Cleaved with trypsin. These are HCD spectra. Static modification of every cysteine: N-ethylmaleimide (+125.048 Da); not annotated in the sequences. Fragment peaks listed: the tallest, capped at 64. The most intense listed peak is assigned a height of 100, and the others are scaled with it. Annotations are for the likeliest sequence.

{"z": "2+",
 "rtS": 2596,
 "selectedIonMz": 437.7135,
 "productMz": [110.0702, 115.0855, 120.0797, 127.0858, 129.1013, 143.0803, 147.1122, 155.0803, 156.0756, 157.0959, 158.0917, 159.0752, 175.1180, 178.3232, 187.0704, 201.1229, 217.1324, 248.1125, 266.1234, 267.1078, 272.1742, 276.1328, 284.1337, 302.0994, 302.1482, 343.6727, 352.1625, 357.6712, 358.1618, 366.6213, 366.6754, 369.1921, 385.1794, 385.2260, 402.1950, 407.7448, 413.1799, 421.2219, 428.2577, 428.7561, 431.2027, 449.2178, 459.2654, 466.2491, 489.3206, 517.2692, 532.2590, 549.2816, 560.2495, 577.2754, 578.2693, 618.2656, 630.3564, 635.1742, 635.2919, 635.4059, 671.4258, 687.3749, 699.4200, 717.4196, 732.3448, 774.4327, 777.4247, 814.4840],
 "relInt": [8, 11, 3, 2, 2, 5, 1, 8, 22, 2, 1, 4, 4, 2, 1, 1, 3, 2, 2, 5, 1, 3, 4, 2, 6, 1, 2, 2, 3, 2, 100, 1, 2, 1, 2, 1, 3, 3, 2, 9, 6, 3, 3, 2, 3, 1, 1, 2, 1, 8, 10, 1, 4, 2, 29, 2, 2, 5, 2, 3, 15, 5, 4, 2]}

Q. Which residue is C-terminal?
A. H = histidine.

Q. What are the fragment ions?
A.
366.6754	y6++
635.2919	y5
156.0756	y1
732.3448	y6
115.0855	a2
578.2693	y4
110.0702	imm. H
155.0803	int. PG
577.2754	int. PGFFQ
302.1482	int. PGF
431.2027	y3
267.1078	y2-NH3
143.0803	b2
284.1337	y2
449.2178	int. PGFF
120.0797	imm. F
276.1328	int. FQ
358.1618	y6-NH3++
402.1950	y7++
352.1625	int. GFF
127.0858	int. PG-CO
266.1234	y2-H2O
618.2656	y5-NH3

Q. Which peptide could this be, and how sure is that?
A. AAPGFFQH - 99%